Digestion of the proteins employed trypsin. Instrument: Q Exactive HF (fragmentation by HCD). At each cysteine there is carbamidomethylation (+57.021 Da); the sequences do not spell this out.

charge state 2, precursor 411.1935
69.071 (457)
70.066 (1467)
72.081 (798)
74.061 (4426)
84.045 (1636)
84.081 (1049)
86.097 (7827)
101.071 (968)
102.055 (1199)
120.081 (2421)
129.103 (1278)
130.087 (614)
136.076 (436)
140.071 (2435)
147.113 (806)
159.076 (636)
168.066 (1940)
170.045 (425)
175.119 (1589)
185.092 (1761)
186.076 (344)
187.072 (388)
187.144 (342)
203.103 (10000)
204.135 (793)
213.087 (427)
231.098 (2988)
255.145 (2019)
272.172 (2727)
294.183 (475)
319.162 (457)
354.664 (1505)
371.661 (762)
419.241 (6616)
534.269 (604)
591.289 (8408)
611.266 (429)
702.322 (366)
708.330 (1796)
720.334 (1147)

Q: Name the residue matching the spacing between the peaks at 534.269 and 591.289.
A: That is a gap of 57.020, so it matches glycine (G) (residue mass 57.021).

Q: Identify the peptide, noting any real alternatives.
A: TEGDFPR [99%]

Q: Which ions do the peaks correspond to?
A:
| m/z | ion |
|---|---|
| 203.103 | a2 |
| 591.289 | y5 |
| 419.241 | y3 |
| 74.061 | a1 |
| 231.098 | b2 |
| 272.172 | y2 |
| 120.081 | Imm-F |
| 255.145 | y2-NH3 |
| 84.045 | Imm-E-H2O |
| 175.119 | y1 |
| 70.066 | Imm-P |
| 102.055 | Imm-E |
| 720.334 | y6 |
| 159.076 | int EG-CO |
| 534.269 | y4 |
| 213.087 | b2-H2O |
| 187.072 | int EG |
| 702.322 | y6-H2O |

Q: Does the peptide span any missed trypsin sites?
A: No, none.

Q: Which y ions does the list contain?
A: y1, y2, y3, y4, y5 and y6.

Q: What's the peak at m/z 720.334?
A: For m/z 720.334, the assignment is y6: the last 6 residues (EGDFPR), charge 1+.

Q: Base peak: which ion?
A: m/z 203.103 is a2: the first 2 residues (TE), charge 1+, minus CO.